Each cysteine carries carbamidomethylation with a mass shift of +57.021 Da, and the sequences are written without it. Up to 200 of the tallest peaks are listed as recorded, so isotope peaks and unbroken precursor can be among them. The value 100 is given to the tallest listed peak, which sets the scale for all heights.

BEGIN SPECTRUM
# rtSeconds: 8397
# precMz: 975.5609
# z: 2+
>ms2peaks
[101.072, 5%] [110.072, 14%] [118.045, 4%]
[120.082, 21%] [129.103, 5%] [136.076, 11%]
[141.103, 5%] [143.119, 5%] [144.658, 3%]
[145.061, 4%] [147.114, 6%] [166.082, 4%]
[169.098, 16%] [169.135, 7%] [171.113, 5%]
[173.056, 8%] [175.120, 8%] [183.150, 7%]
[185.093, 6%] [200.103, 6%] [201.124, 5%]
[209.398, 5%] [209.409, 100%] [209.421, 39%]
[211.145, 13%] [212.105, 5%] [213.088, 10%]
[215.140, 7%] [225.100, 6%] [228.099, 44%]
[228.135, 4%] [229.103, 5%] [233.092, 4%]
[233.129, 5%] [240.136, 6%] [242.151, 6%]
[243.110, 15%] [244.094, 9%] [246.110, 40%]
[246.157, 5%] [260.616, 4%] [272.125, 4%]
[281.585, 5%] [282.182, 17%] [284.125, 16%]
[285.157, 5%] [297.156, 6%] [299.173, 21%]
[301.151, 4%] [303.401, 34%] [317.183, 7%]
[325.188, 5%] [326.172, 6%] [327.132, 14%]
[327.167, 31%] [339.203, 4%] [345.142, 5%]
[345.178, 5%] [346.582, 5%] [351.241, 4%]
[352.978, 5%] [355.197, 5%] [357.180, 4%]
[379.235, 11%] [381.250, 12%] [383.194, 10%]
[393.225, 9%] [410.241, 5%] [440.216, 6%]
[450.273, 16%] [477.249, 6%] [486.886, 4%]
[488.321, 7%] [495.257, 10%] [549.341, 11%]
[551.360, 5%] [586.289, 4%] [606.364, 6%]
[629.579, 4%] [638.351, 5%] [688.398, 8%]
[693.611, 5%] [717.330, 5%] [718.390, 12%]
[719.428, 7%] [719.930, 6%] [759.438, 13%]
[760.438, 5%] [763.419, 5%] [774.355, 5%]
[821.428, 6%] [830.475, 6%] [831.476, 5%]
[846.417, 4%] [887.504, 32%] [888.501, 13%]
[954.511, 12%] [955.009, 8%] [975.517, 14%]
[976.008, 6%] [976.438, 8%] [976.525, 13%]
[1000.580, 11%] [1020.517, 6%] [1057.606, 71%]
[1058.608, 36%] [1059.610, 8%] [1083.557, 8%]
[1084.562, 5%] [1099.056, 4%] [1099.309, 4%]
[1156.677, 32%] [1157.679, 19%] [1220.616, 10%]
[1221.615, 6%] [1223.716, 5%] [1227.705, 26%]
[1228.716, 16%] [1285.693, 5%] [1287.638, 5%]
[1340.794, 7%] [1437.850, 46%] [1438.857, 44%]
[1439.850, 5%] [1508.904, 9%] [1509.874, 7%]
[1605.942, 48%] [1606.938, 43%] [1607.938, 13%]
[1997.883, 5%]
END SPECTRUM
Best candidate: SGTVPAPLAVGLGAAAELSLR (0.99)
Mods: none
Chemical formula: C86H148N24O27
Precursor error: +6.5 ppm
Explained intensity: 53%
Cleavages seen: 16 of 20
Order not shown by the fragments: S1-G2, A16-E17, L18-L20
Explained peaks: [(145.061, "b2"), (175.120, "y1"), (200.103, "int GAA"), (228.099, "b3-H2O"), (228.135, "int AVG"), (229.103, "b3-H2O isotope"), (242.151, "int LGA"), (246.110, "b3"), (272.125, "int AAE"), (282.182, "int APL"), (299.173, "int GLGA"), (317.183, "a4"), (327.167, "b4-H2O"), (345.178, "b4"), (355.197, "int GTVP"), (379.235, "int PAPL"), (381.250, "int PLAV"), (450.273, "int PAPLA"), (488.321, "y4"), (495.257, "b6-H2O"), (549.341, "int PAPLAV"), (551.360, "int PLAVGL"), (688.398, "y6"), (719.428, "y15^2+"), (719.930, "y15^2+ isotope"), (759.438, "y7"), (760.438, "y7 isotope"), (830.475, "y8"), (831.476, "y8 isotope"), (887.504, "y9"), (888.501, "y9 isotope"), (1000.580, "y10"), (1057.606, "y11"), (1058.608, "y11 isotope"), (1059.610, "y11 2nd isotope"), (1156.677, "y12"), (1157.679, "y12 isotope"), (1227.705, "y13"), (1228.716, "y13 isotope"), (1340.794, "y14"), (1437.850, "y15"), (1438.857, "y15 isotope"), (1439.850, "y15 2nd isotope"), (1508.904, "y16"), (1605.942, "y17"), (1606.938, "y17 isotope"), (1607.938, "y17 2nd isotope")]

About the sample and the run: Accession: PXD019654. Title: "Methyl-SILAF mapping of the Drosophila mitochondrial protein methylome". Species: Drosophila melanogaster. Larvae grown on holidic food with light or isotope-labelled serine; total larval proteins reduced, alkylated, trypsin-digested, desalted on C18; LC-MS/MS on Q Exactive HF. Digestion: trypsin. Note that fragmentation was by HCD.